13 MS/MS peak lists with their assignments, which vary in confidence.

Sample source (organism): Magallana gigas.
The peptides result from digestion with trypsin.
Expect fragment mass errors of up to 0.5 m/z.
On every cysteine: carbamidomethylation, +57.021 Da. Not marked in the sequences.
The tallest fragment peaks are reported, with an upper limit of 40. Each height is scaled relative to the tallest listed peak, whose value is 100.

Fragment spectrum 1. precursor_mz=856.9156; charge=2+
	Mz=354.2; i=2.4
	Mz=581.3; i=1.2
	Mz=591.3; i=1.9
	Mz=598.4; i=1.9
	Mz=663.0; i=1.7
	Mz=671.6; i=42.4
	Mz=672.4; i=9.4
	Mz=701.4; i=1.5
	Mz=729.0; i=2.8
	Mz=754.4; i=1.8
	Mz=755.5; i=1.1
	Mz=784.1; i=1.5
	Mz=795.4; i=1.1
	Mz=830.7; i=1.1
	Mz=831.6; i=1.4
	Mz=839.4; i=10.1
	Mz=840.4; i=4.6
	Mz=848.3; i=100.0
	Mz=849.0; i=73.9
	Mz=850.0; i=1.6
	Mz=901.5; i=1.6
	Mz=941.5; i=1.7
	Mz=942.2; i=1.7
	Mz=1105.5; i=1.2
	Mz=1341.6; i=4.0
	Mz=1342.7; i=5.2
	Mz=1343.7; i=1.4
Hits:
1) QQDPSQQFYSTQKK (fairly high, 90%)
Error: +0.0 ppm
Assigned peaks: 848.3 = p-H2O(2+) | 671.6 = y11(2+) | 1341.6 = y11 | 729.0 = y12(2+) | 354.2 = b3-H2O | 591.3 = y5 | 754.4 = y6 | 755.5 = y6 M+1

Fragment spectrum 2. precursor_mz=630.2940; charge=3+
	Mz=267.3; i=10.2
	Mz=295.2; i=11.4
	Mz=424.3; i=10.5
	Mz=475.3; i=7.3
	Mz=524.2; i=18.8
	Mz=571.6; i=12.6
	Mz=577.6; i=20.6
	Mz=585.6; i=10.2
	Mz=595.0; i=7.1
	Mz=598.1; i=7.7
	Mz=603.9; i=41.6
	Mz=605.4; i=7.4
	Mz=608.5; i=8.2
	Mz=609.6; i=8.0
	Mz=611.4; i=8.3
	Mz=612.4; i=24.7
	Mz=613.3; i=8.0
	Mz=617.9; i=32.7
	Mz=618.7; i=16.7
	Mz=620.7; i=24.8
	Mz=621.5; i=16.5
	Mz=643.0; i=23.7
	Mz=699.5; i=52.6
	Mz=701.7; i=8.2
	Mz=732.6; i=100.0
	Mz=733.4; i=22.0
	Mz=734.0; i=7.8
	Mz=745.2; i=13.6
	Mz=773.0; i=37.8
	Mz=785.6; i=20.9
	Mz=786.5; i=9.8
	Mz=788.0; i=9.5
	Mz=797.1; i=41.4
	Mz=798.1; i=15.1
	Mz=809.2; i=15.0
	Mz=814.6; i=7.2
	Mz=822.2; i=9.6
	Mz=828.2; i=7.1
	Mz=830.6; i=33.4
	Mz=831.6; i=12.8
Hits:
1) DNDFLNDGASIHIGADSK (fairly high, 90%)
Error: +0.2 ppm
Assigned peaks: 699.5 = y14(2+) | 773.0 = y15(2+) | 830.6 = y16(2+) | 643.0 = y13(2+) | 585.6 = y12(2+) | 605.4 = b5 | 475.3 = b4-NH3 | 828.2 = b16(2+)

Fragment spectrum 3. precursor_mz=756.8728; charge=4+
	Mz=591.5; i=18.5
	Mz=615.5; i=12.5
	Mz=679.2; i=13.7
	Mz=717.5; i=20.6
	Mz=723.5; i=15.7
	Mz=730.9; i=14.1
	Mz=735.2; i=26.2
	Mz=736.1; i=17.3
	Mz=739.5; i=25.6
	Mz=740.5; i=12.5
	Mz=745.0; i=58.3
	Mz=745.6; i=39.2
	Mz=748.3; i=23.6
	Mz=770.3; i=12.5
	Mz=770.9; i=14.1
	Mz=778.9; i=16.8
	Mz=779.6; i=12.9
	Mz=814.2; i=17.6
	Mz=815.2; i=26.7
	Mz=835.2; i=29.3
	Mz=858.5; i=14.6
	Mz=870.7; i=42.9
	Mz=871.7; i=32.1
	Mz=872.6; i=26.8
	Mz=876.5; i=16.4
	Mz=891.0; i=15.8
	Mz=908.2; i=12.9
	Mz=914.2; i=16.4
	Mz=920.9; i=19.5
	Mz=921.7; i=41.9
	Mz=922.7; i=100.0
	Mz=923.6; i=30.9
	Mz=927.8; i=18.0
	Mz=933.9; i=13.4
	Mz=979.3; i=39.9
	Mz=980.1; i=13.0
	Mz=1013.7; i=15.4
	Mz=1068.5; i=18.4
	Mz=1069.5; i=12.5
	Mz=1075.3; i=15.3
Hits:
1) ILELDNCPLITDASLEHLTGCQNLER (fairly high, 90%)
Error: -2.4 ppm
Assigned peaks: 922.7 = y16(2+) | 979.3 = y17(2+) | 835.2 = b15(2+) | 1068.5 = b9 | 778.9 = y13(2+) or b14(2+) | 876.5 = y7 | 1075.3 = b19(2+) or y19-H2O(2+) | 858.5 = b7 | 1069.5 = b9 M+1

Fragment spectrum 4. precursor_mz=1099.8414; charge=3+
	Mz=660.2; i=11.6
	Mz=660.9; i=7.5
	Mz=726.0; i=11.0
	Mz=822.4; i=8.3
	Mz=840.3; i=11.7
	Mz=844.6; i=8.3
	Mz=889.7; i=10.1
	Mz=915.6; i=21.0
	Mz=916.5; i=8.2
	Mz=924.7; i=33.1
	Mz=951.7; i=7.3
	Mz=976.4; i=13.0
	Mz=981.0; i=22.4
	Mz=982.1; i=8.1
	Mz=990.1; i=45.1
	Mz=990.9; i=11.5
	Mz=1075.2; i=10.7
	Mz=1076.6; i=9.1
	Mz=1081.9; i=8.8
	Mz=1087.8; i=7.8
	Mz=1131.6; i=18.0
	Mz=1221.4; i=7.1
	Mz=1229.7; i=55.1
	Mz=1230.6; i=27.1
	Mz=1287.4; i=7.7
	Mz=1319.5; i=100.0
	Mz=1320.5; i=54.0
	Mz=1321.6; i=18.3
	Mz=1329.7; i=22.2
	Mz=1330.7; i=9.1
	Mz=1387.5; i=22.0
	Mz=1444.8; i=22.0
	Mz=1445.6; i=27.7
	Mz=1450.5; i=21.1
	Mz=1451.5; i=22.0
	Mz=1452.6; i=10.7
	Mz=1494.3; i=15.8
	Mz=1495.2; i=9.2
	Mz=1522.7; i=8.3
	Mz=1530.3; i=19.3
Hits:
1) APAAVDDSLPVREPEGATAMPEEEDEDLTSR (fairly high, 90%)
Error: +1.0 ppm
Assigned peaks: 1319.5 = y11 | 1229.7 = y22(2+) | 1320.5 = y11 M+1 | 990.1 = b20(2+) | 924.7 = b19(2+) | 981.0 = b20-H2O(2+) | 1329.7 = y24(2+) | 1444.8 = y26(2+) | 1451.5 = y12 M+1 | 1387.5 = y25(2+) | 1450.5 = y12 | 915.6 = b19-H2O(2+) | 1131.6 = y20(2+) | 1494.3 = y27(2+) | 840.3 = b9 | 660.2 = y11(2+) | 726.0 = y12(2+) | 822.4 = b9-H2O | 1221.4 = y22-NH3(2+)

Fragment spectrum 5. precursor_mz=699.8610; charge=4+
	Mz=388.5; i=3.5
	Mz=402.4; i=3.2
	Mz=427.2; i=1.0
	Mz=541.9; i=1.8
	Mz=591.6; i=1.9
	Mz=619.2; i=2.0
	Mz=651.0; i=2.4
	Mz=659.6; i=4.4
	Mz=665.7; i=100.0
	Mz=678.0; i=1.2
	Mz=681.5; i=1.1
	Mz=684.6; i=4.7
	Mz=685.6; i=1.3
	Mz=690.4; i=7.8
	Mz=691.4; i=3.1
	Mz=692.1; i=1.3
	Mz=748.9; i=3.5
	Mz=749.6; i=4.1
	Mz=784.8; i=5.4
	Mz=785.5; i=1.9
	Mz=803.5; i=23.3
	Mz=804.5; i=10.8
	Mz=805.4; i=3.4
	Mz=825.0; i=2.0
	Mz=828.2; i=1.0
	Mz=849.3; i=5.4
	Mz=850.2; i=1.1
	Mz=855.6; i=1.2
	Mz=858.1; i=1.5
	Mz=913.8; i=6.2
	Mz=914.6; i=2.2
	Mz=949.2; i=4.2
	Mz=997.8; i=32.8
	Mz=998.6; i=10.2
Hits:
1) YHEFIIPAEEAEWVGLTITEALHK (fairly high, 90%)
Error: -0.8 ppm
Assigned peaks: 665.7 = y18(3+) | 997.8 = y18(2+) | 803.5 = b6 | 804.5 = b6 M+1 | 690.4 = b5 | 913.8 = y16(2+) | 784.8 = y14(2+) | 684.6 = y12(2+) | 949.2 = y17(2+) | 748.9 = y13(2+) | 691.4 = b5 M+1 | 651.0 = b11(2+)

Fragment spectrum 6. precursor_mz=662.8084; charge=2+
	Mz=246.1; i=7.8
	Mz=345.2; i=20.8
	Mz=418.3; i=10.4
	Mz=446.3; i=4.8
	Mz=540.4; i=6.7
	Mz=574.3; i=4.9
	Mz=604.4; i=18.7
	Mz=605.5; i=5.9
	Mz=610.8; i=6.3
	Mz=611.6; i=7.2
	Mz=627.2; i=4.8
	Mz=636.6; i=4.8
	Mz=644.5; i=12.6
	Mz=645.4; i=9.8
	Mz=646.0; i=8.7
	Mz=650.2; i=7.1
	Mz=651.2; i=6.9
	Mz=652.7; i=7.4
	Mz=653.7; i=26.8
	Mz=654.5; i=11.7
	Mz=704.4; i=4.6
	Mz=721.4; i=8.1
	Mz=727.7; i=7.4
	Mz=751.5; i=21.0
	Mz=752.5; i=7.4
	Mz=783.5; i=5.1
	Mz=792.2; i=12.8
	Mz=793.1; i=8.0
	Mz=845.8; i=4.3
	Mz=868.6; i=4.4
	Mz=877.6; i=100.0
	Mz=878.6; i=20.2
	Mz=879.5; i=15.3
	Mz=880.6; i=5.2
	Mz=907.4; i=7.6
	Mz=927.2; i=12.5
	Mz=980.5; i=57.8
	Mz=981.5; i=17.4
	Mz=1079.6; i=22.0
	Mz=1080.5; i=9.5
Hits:
1) NMVTQFWQDR (high, 99%)
Error: -0.6 ppm
Assigned peaks: 980.5 = y7 | 653.7 = p-H2O(2+) | 1079.6 = y8 | 751.5 = y5 | 345.2 = b3 | 604.4 = y4 | 981.5 = y7 M+1 | 879.5 = y6 | 418.3 = y3 or a4 | 1080.5 = y8 M+1 | 721.4 = b6 | 246.1 = b2 | 907.4 = b7 | 752.5 = y5 M+1 | 540.4 = y8(2+) | 605.5 = y4 M+1 | 880.6 = y6 M+1 | 574.3 = b5 | 446.3 = b4 | 704.4 = b6-NH3

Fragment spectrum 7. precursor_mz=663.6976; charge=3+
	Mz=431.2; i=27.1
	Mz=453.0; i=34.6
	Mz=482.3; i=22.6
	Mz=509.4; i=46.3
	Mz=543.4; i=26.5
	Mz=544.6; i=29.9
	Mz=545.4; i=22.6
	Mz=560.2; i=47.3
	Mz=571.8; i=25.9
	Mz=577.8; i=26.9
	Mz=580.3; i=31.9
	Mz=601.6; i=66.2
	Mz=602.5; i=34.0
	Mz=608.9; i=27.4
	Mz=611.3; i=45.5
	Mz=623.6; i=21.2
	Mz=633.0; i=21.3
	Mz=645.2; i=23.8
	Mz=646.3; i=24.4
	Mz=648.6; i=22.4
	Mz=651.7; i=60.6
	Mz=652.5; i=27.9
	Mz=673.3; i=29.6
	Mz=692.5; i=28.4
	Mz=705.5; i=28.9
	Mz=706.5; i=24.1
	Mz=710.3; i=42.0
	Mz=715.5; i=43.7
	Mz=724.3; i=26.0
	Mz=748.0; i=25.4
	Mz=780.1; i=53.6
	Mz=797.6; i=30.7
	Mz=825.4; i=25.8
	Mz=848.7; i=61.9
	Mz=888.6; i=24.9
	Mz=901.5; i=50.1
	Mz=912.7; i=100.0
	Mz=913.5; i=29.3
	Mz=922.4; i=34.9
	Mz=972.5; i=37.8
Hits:
1) ASKPPVPNILADLLEHQF (high, 99%)
Error: -1.1 ppm
Assigned peaks: 912.7 = b17(2+) | 848.7 = b16(2+) | 780.1 = b15(2+) | 901.5 = y7 | 560.2 = y4 | 509.4 = b10(2+) | 611.3 = y16(3+) | 715.5 = b14(2+) | 972.5 = y8 | 453.0 = b9(2+) | 580.3 = b6 | 673.3 = y5 | 705.5 = y12(2+) | 608.9 = b17(3+) | 431.2 = y3 | 543.4 = y9(2+)

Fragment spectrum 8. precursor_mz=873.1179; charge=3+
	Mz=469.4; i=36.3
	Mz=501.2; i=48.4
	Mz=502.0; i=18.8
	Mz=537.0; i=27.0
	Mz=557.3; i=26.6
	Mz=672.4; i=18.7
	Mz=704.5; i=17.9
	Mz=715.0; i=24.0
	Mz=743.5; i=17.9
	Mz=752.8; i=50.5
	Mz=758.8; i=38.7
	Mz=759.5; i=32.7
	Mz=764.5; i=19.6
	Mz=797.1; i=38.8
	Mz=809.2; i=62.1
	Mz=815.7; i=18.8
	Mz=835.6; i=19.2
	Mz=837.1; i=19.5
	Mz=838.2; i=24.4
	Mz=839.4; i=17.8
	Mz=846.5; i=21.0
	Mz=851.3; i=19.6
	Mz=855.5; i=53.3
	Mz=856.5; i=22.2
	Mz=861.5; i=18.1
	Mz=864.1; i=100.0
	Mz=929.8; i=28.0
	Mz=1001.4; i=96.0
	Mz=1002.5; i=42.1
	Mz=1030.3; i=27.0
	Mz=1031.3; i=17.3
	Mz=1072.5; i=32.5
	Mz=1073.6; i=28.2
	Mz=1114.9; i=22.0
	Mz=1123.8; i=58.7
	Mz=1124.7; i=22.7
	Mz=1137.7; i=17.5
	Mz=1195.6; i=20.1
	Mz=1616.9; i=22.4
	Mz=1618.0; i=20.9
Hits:
1) YIALVDELAGADKSVAPAESSSAPAGK (low, 60%)
2) another sequence or form (low, 40%)
Assigned peaks: 1001.4 = y11 | 809.2 = b16(2+) | 1123.8 = b23(2+) | 501.2 = y11(2+) or y16(3+) | 1002.5 = y11 M+1 | 1072.5 = y12 | 537.0 = y12(2+) | 715.0 = b14-H2O(2+) | 1616.9 = b16 | 1618.0 = b16 M+1 | 851.3 = y19(2+) | 764.5 = b15-H2O(2+) | 815.7 = y18(2+) | 704.5 = y8

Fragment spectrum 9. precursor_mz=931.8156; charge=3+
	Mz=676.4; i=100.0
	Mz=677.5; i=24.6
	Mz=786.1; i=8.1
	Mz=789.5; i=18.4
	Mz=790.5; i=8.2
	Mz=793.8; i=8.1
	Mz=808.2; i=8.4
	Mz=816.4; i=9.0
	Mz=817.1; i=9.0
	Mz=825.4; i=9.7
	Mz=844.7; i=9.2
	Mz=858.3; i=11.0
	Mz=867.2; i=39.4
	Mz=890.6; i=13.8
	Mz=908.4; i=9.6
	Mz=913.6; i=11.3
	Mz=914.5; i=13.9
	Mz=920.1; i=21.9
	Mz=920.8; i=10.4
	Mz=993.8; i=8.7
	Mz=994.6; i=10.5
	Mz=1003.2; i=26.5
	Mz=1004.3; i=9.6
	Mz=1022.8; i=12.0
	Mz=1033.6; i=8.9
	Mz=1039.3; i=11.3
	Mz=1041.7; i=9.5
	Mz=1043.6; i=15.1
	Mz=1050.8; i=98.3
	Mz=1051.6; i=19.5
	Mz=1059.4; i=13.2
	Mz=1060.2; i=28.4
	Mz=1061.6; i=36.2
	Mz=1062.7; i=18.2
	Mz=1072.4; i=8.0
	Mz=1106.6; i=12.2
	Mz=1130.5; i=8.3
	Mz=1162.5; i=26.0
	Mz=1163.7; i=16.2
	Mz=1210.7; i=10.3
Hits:
1) LGYISVVDTLTPVTEVSETLPSTEDK (fairly high, 90%)
Error: +1.1 ppm
Assigned peaks: 676.4 = y6 | 1050.8 = b20-H2O(2+) | 867.2 = y16(2+) | 1061.6 = b10 | 1003.2 = b19(2+) | 677.5 = y6 M+1 | 789.5 = y7 | 1062.7 = b10 M+1 | 1043.6 = b10-H2O | 890.6 = y8 | 1106.6 = y10 | 844.7 = b16(2+) | 816.4 = y15(2+) | 1130.5 = y21(2+) | 790.5 = y7 M+1

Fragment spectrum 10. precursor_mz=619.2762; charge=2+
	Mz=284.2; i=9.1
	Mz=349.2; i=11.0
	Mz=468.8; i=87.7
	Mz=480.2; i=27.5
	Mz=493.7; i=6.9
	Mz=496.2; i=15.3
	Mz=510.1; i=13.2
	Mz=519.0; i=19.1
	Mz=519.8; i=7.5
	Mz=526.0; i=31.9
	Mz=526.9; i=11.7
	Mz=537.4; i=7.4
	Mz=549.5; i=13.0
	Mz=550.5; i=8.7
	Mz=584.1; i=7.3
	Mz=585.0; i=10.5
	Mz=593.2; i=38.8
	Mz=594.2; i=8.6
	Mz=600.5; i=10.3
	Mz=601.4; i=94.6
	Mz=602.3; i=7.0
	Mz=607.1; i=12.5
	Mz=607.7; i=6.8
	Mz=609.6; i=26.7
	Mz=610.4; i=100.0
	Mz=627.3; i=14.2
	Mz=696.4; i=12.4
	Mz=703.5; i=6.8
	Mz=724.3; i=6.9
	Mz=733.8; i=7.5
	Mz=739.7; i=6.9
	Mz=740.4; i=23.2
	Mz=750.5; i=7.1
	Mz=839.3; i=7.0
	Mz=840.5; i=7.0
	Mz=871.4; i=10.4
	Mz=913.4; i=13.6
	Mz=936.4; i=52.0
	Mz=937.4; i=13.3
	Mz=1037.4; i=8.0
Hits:
1) EATPDMLMDSK (high, 99%)
Error: +1.0 ppm
Assigned peaks: 610.4 = p-H2O(2+) | 468.8 = y8(2+) | 936.4 = y8 | 593.2 = y5 | 480.2 = y4 | 740.4 = b7-H2O | 496.2 = b5-H2O | 627.3 = b6-H2O | 937.4 = y8 M+1 | 349.2 = y3 | 871.4 = b8-H2O | 284.2 = b3-H2O | 594.2 = y5 M+1 | 1037.4 = y9 | 839.3 = y7 | 724.3 = y6

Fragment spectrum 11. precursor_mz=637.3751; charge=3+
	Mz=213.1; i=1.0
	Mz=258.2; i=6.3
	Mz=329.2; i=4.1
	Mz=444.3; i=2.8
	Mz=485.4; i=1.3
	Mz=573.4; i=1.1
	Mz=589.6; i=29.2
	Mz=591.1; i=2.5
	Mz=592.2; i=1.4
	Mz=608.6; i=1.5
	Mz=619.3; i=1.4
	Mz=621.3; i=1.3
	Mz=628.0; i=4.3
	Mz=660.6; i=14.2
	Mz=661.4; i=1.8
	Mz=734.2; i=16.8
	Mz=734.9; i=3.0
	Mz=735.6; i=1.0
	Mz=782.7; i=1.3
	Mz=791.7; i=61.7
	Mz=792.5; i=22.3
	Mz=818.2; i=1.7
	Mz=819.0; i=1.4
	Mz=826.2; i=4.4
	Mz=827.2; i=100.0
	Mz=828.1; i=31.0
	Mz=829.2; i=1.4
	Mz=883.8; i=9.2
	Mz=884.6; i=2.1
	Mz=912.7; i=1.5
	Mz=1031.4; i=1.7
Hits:
1) SGLADFPQVLLNGIPLKK (fairly high, 90%)
Error: -0.1 ppm
Assigned peaks: 827.2 = y15(2+) | 791.7 = y14(2+) | 589.6 = y16(3+) | 734.2 = y13(2+) | 660.6 = y12(2+) | 883.8 = y16(2+) | 329.2 = b4 | 444.3 = b5

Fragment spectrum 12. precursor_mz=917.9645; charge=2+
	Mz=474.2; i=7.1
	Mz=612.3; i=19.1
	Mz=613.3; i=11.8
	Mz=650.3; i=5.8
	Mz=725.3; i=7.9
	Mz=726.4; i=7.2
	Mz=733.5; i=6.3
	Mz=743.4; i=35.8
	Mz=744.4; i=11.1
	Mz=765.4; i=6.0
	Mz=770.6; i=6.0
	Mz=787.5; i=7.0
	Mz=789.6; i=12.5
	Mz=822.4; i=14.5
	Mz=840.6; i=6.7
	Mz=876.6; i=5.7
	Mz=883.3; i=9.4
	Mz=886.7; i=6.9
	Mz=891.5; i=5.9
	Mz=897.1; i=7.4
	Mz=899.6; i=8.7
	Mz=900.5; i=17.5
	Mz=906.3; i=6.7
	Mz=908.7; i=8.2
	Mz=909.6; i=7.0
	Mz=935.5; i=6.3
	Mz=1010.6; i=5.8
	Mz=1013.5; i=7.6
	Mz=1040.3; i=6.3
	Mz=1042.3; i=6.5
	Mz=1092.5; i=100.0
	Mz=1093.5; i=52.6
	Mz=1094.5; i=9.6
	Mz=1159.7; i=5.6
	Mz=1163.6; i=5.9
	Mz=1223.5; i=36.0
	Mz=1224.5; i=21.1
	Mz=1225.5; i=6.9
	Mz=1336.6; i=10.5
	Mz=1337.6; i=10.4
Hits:
1) DAALQLMPQM(ox)FVDALR (fairly high, 90%)
Error: +1.5 ppm
Assigned peaks: 1092.5 = y9 | 1093.5 = y9 M+1 | 1223.5 = y10 | 743.4 = b7 | 1224.5 = y10 M+1 | 612.3 = b6 | 822.4 = b8-H2O | 789.6 = y13(2+) | 744.4 = b7 M+1 | 1336.6 = y11 | 1337.6 = y11 M+1 | 908.7 = p-H2O(2+) | 725.3 = b7-H2O | 474.2 = y4

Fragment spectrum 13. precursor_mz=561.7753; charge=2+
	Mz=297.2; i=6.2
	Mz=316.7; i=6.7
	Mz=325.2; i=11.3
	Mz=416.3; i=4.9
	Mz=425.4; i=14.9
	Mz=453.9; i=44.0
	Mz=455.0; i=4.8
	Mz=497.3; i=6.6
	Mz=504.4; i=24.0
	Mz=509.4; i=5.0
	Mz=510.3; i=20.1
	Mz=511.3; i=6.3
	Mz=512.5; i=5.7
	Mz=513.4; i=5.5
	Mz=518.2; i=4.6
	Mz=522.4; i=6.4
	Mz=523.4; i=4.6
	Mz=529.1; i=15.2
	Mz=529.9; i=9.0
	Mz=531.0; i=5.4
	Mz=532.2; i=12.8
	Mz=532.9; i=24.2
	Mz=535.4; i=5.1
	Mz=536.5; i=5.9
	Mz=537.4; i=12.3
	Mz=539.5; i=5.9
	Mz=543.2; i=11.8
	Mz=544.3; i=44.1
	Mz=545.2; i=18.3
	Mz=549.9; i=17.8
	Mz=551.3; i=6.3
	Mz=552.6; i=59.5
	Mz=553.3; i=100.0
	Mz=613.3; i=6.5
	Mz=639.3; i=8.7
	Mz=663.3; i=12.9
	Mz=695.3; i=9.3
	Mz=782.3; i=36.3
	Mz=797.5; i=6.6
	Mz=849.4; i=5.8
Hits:
1) DTGPIEPEHK (high, 99%)
Error: +0.7 ppm
Assigned peaks: 552.6 = p-H2O(2+) | 453.9 = y8(2+) | 504.4 = y9(2+) | 510.3 = y4 | 425.4 = y7(2+) | 639.3 = y5 | 613.3 = b6 | 511.3 = y4 M+1 | 849.4 = y7